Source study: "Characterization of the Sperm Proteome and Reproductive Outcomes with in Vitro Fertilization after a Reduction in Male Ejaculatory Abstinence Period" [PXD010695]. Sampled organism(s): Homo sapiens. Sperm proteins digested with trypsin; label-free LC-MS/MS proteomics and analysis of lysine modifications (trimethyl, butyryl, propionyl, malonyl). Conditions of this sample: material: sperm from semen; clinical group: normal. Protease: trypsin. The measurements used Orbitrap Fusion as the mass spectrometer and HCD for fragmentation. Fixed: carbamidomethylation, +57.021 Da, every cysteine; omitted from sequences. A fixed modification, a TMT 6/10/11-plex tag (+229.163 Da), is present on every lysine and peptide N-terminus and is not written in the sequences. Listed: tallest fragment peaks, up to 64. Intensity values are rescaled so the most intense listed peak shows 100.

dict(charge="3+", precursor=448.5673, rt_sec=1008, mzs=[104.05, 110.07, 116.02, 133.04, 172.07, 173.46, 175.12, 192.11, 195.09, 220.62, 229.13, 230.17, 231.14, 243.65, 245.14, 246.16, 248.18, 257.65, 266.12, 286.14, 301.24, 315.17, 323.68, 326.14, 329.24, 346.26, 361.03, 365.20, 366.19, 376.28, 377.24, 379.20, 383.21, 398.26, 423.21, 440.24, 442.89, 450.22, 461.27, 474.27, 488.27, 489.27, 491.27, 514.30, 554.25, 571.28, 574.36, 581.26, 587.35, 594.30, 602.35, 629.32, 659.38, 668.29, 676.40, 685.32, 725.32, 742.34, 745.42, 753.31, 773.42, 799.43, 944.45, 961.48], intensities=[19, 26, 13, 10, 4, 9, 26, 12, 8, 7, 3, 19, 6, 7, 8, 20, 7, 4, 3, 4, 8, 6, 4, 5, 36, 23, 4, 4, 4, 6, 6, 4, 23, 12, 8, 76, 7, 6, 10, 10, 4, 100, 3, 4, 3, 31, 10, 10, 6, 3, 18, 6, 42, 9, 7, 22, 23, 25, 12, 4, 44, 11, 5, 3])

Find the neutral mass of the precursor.
The value is 1342.680 Da, the product of (m/z − 1.00728) and 3.

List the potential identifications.
1) VCLGNMGHAR - 99%

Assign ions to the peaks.
175.12 y1, 246.16 y2, 383.21 y3, 192.11 y3^2+, 440.24 y4, 220.62 y4^2+, 571.28 y5, 286.14 y5^2+, 685.32 y6, 742.34 y7, 329.24 b1, 489.27 b2, 602.35 b3, 659.38 b4, 773.42 b5, 961.48 b7, 229.13 y2-NH3, 366.19 y3-NH3, 423.21 y4-NH3, 554.25 y5-NH3, 668.29 y6-NH3, 725.32 y7-NH3, 944.45 b7-NH3, 301.24 a1, 461.27 a2, 574.36 a3, 745.42 a5, 442.89 prec-NH3^3+, 172.07 internal-GN, 195.09 internal-GH, 266.12 internal-GHA, 104.05 M immonium, 110.07 H immonium, 133.04 C(cam) immonium, 230.17 tag ion